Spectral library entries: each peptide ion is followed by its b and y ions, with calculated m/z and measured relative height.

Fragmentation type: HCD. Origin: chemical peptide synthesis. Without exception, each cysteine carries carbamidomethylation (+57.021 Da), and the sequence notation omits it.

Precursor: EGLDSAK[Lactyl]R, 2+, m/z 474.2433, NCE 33
175.119 ... 98 [y1], 187.071 ... 15 [b2], 267.156 ... 1 [y4++]
300.155 ... 2 [b3], 324.669 ... 2 [y5++], 375.235 ... 45 [y2]
415.182 ... 1 [b4], 446.272 ... 35 [y3], 533.304 ... 79 [y4]
648.331 ... 100 [y5], 761.415 ... 11 [y6], 818.437 ... 11 [y7]

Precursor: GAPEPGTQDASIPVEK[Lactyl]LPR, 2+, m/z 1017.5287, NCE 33
175.119 ... 25 [y1], 226.119 ... 5 [b3], 272.172 ... 28 [y2]
385.256 ... 4 [y3], 585.372 ... 9 [y4], 714.414 ... 5 [y5]
813.483 ... 3 [y6], 840.452 ... 42 [y15++], 910.536 ... 100 [y7]
953.499 ... 7 [y17++], 1023.620 ... 10 [y8], 1110.652 ... 26 [y9]
1181.689 ... 21 [y10], 1296.716 ... 22 [y11], 1424.774 ... 8 [y12]
1525.822 ... 3 [y13], 1582.844 ... 5 [y14], 1679.896 ... 19 [y15]

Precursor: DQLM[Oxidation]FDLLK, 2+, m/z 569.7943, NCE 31
147.113 ... 58 [y1], 244.093 ... 100 [b2], 260.197 ... 38 [y2]
357.177 ... 22 [b3], 373.281 ... 13 [y3], 391.709 ... 2 [y6++]
448.252 ... 1 [y7++], 488.308 ... 15 [y4], 504.212 ... 2 [b4]
635.376 ... 21 [y5], 651.281 ... 1 [b5], 782.412 ... 58 [y6]
879.392 ... 6 [b7], 895.496 ... 28 [y7], 992.476 ... 2 [b8]

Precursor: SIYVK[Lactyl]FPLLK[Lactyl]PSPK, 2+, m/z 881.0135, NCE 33
147.113 ... 2 [y1], 201.123 ... 29 [b2], 244.166 ... 20 [y2]
331.198 ... 4 [y3], 364.187 ... 46 [b3], 428.250 ... 48 [y4]
463.255 ... 37 [b4], 476.297 ... 5 [y8++], 628.366 ... 19 [y5]
663.371 ... 4 [b5], 741.451 ... 11 [y6], 810.440 ... 1 [b6]
854.535 ... 4 [y7], 951.587 ... 100 [y8], 1098.656 ... 59 [y9]
1298.772 ... 28 [y10], 1397.840 ... 8 [y11], 1560.904 ... 3 [y12]

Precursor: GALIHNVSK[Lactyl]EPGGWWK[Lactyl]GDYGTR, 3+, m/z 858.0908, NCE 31
129.066 ... 15 [b2], 175.119 ... 92 [y1], 242.150 ... 69 [b3]
333.188 ... 19 [y3], 355.234 ... 5 [b4], 492.293 ... 11 [b5]
496.251 ... 66 [y4], 527.751 ... 8 [y8++], 561.301 ... 5 [b10++]
606.336 ... 35 [b6], 611.278 ... 20 [y5], 638.338 ... 19 [b12++]
666.849 ... 5 [b13++], 668.300 ... 93 [y6], 705.404 ... 42 [b7]
726.339 ... 61 [y12++], 792.436 ... 12 [b8], 868.416 ... 100 [y7]
934.434 ... 1 [y15++], 952.986 ... 10 [b16++], 981.497 ... 33 [b17++]
1054.495 ... 42 [y8], 1120.542 ... 11 [b19++], 1121.595 ... 60 [b10]
1149.053 ... 1 [b20++], 1199.577 ... 5 [b21++], 1222.603 ... 3 [y20++]
1240.575 ... 15 [y9], 1275.669 ... 14 [b12], 1297.596 ... 12 [y10]
1332.691 ... 17 [b13], 1354.617 ... 1 [y11], 1451.670 ... 28 [y12]
1518.770 ... 3 [b14], 1704.849 ... 6 [b15]

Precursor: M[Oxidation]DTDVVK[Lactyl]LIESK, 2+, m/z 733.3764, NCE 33
147.113 ... 44 [y1], 234.145 ... 80 [y2], 263.070 ... 99 [b2]
363.187 ... 64 [y3], 364.117 ... 27 [b3], 476.271 ... 49 [y4]
479.144 ... 55 [b4], 578.213 ... 25 [b5], 589.356 ... 63 [y5]
789.472 ... 97 [y6], 877.397 ... 14 [b7], 888.540 ... 100 [y7]
987.608 ... 26 [y8], 1102.635 ... 59 [y9], 1203.683 ... 28 [y10]

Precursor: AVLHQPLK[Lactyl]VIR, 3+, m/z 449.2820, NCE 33
171.113 ... 16 [b2], 175.119 ... 56 [y1], 275.161 ... 2 [b5++]
284.197 ... 3 [b3], 288.203 ... 48 [y2], 294.197 ... 2 [y4++]
323.687 ... 2 [b6++], 387.271 ... 54 [y3], 399.266 ... 3 [y6++]
421.256 ... 12 [b4], 531.825 ... 10 [y8++], 549.314 ... 45 [b5]
587.388 ... 77 [y4], 646.367 ... 4 [b6], 700.472 ... 14 [y5]
759.451 ... 7 [b7], 797.524 ... 100 [y6], 925.583 ... 52 [y7]

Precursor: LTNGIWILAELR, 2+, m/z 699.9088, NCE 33
175.119 ... 10 [y1], 215.139 ... 9 [b2], 288.203 ... 14 [y2]
329.182 ... 2 [b3], 386.203 ... 18 [b4], 417.246 ... 4 [y3]
488.283 ... 13 [y4], 499.287 ... 2 [b5], 601.367 ... 25 [y5]
643.367 ... 1 [y11++], 685.367 ... 2 [b6], 714.451 ... 28 [y6]
798.451 ... 1 [b7], 900.530 ... 100 [y7], 1013.614 ... 10 [y8]
1070.636 ... 17 [y9], 1184.679 ... 21 [y10], 1285.726 ... 4 [y11]